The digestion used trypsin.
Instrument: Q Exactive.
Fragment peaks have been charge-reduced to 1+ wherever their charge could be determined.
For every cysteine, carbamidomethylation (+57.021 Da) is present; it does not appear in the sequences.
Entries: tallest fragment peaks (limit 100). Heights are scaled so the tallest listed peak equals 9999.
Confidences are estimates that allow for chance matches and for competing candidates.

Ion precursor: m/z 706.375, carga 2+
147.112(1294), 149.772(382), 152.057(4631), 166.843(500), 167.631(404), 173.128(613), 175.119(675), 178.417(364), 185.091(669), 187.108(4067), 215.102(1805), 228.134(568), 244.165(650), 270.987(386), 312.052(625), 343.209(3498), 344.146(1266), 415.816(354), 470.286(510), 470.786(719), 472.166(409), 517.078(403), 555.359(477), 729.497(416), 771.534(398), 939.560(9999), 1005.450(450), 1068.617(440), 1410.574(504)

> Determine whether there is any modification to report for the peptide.
No, none.

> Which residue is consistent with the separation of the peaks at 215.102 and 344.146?
The spacing comes out at 129.044. That corresponds to glutamate (E), residue mass 129.043.

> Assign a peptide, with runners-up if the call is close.
DVEEPSSLLVPAR
Confidence in the match: 99%
Alternatives: none in contention

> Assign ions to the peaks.
y1 at 175.119, int. PS at 185.091, a2 at 187.108, b2 at 215.102, y3 at 343.209, b3 at 344.146, y9^2+ at 470.286, y5 at 555.359, y9 at 939.560, y10 at 1068.617